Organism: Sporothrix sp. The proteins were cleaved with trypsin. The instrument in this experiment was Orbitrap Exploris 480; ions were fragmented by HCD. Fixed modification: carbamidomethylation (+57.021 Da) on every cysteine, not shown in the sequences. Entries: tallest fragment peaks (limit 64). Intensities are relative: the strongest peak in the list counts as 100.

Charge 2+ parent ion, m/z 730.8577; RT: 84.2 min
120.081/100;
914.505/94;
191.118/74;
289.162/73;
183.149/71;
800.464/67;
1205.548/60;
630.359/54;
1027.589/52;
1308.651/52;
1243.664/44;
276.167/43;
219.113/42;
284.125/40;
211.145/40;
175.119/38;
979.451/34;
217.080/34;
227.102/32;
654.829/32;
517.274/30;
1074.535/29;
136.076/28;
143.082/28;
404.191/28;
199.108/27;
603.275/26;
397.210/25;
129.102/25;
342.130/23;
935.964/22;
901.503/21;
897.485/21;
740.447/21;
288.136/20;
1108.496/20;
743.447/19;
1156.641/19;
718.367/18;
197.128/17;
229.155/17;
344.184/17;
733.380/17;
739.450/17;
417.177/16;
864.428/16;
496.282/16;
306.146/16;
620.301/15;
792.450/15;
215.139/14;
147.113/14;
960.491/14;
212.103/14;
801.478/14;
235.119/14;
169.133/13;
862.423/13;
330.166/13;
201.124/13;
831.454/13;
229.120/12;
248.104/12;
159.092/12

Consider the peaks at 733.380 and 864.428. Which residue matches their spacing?
Here the gap is 131.048, a match for methionine (M) with its residue mass of 131.040.

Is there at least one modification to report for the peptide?
Yes, list carbamylation on the N-terminus.

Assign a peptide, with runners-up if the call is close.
{"(+43.01)-VIPEDMLQTDTR": "90%"}

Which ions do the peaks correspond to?
175.119 y1, 276.167 y2, 620.301 y5, 733.380 y6, 864.428 y7, 979.451 y8, 1108.496 y9, 1205.548 y10, 603.275 y10++, 143.082 b1

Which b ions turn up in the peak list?
b1.